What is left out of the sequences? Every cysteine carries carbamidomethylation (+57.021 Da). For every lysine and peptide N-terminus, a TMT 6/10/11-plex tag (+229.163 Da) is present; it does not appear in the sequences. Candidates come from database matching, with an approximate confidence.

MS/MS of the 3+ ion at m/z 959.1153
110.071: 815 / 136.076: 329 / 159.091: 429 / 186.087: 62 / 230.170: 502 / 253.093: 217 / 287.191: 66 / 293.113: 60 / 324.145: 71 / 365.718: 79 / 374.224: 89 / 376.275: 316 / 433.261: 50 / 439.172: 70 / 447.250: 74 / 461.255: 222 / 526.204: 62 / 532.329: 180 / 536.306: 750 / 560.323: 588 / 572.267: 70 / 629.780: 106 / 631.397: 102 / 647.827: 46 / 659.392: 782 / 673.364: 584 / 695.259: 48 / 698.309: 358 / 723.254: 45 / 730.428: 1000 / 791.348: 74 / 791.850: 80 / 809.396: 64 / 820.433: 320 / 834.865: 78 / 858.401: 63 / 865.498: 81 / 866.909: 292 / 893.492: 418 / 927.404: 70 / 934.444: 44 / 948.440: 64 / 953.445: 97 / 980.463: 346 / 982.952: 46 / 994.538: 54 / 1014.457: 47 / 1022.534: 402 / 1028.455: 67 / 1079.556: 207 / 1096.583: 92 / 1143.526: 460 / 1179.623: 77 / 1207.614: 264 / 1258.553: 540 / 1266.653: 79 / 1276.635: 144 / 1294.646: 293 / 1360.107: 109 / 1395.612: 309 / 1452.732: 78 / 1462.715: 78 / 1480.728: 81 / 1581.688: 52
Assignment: GSSVVAYEGQSWHDYCFHCK, 99%
Modified residues: only the fixed ones
Error: -0.7 ppm
Explained intensity: 95%
Cleavages seen: 19 of 19
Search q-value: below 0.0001
Protein match: Four and a half LIM domains protein 1 (Fhl1, P97447)
Species: Mus musculus
Order taken from the database: none
Matched peaks:
mz,ion
110.071,immonium H
136.076,immonium Y
159.091,immonium W
186.087,internal GQ
230.170,cleaved tag
253.093,internal HD
287.191,b1
293.113,internal YE
324.145,internal WH
374.224,b2
376.275,y1
433.261,a3
439.172,internal WHD
461.255,b3
526.204,internal SWHD
532.329,a4
536.306,y2
560.323,b4
572.267,y6++
629.780,y7++
631.397,a5
659.392,b5
673.364,y3
698.309,y8++
730.428,b6
791.348,y9++
791.850,y9++ isotope
809.396,b13++
820.433,y4
834.865,y10++
858.401,b14-NH3++
865.498,a7
866.909,b14++
893.492,b7
927.404,y12++
948.440,b15++
953.445,prec-NH3+++
980.463,y5
994.538,a8
1022.534,b8
1028.455,b16++
1079.556,b9
1143.526,y6
1179.623,a10
1207.614,b10
1258.553,y7
1266.653,a11
1276.635,b11-H2O
1294.646,b11
1395.612,y8
1452.732,a12
1462.715,b12-H2O
1480.728,b12
1581.688,y9

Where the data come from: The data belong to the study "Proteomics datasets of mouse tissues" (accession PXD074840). This one is from Mus musculus. Recorded for this sample: strain: C57BL/6N; sex: male and female mixed in TMT set. Proteolysis was carried out with trypsin. How were the spectra acquired? On Orbitrap Exploris 240, using HCD.